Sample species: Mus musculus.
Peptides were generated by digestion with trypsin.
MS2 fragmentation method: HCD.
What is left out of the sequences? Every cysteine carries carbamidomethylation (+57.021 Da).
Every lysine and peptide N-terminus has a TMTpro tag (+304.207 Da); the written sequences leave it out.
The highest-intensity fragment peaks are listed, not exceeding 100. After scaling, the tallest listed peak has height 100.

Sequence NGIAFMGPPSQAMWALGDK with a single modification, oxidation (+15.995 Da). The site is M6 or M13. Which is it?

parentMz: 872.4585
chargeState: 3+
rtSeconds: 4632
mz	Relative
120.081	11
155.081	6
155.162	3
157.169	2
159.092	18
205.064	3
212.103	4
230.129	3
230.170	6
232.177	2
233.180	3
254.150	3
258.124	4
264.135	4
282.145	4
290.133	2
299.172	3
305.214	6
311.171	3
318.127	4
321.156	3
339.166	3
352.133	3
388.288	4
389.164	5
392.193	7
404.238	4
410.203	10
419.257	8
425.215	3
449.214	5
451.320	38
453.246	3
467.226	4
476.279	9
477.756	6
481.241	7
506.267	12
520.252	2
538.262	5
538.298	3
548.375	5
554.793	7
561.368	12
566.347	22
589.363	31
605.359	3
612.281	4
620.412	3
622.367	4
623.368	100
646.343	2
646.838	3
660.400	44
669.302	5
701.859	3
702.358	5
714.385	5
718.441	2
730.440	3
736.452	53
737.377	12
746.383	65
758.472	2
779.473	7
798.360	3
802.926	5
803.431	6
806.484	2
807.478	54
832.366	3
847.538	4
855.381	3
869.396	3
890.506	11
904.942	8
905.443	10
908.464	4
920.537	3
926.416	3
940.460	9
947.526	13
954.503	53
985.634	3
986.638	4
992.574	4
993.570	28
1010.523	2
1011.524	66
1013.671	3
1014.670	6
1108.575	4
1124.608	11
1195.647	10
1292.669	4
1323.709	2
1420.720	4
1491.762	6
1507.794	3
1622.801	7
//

The assignment to M6 agrees with b6 at 954.503, b7 at 1011.524 and y7 at 1124.608, while the assignment to M13 does not. Site: M6. Peptide: NGIAFM[+15.9949]GPPSQAMWALGDK.

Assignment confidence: confident, 99%
Peak identities: 120.081 imm(F), 155.081 internal GP, 159.092 imm(W), 205.064 internal M[+15.9949]G, 230.129 internal WA-CO, 258.124 internal WA, 264.135 internal PPS-H2O, 282.145 internal PPS, 290.133 internal MW-CO, 305.214 cleaved tag, 318.127 internal MW, 339.166 internal GPPS, 352.133 internal FM[+15.9949]G, 389.164 internal AMW, 410.203 internal PPSQ, 419.257 b1, 451.320 y1, 476.279 b2, 481.241 internal PPSQA, 561.368 a3, 566.347 y2, 589.363 b3, 605.359 y3-H2O, 612.281 internal PPSQAM, 623.368 y3, 660.400 b4, 718.441 y4-H2O, 736.452 y4, 802.926 y12(2+), 803.431 y12(2+) iso1, 890.506 b6-CH4SO, 947.526 b7-CH4SO, 954.503 b6, 993.570 y6, 1011.524 b7, 1108.575 b8, 1124.608 y7, 1195.647 y8, 1292.669 b10, 1323.709 y9, 1420.720 b11, 1491.762 b12, 1507.794 y11, 1622.801 b13